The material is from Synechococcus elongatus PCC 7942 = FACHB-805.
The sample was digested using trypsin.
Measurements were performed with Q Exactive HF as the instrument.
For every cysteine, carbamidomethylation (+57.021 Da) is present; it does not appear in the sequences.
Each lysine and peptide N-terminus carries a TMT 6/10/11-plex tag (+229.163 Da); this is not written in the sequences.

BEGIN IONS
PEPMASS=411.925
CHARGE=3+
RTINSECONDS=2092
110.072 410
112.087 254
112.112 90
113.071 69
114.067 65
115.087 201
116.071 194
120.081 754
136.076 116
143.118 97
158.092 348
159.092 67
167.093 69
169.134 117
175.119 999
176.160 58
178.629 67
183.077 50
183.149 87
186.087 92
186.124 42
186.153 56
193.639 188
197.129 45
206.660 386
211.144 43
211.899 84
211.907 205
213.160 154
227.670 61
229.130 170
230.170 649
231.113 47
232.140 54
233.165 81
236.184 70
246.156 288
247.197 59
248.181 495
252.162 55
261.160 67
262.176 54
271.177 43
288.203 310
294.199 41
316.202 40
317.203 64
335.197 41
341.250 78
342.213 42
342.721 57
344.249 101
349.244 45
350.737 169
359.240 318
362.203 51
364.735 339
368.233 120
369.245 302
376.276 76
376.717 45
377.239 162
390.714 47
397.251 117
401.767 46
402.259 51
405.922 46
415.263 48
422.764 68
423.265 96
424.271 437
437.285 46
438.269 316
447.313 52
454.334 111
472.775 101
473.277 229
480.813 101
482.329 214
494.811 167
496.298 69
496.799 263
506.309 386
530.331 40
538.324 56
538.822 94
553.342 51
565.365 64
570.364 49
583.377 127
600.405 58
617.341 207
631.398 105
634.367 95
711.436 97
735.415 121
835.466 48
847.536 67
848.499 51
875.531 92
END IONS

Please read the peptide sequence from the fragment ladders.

A precursor at m/z 411.925 with charge 3+ means a neutral mass of 1232.753 Da.

y ions, from the C-terminus, starting at water plus a proton (19.018):
y1 175.119: +156.101 = R
y2 246.156: +71.037 = A
y3 359.240: +113.084 = L/I
y4 506.309: +147.069 = F
y5 634.367: +128.058 = Q
y6 735.415: +101.048 = T
y7 848.499: +113.084 = L/I
Going from the last y ion to the whole peptide (MH+): 385.26 = R with the terminal +229.16

From a start of one proton (1.007), the b ions read from the N-terminal end:
b(n) 600.405: +599.398 = residues not identified by this step
b(n) 875.531: +275.126 = tentatively F + Q, order unknown
From the final b ion to the whole peptide (MH+ minus water): 340.22 = residues not identified by this step

Peptide: RITQFLAR | calculated mass: 1232.756 Da. The masses do not tell L from I, so that choice is not read from the ladders.

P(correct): 99%
Fragment assignments: y1 175.119; y2 246.156; y3 359.240; y4 506.309; y5 634.367; y6 735.415; y7 848.499; b1++ 193.639; b3 600.405; b4++ 364.735; b5 875.531; b5++ 438.269; b6++ 494.811; b7++ 530.331; y1-NH3 158.092; y2-NH3 229.130; y3-NH3 342.213; y5-NH3 617.341; b2-NH3 482.329; b3-NH3 583.377; b4-NH3 711.436; a5 847.536; precursor-H2O+++ 405.922; imm R-NH3 112.087; imm F 120.081; whole tag 230.170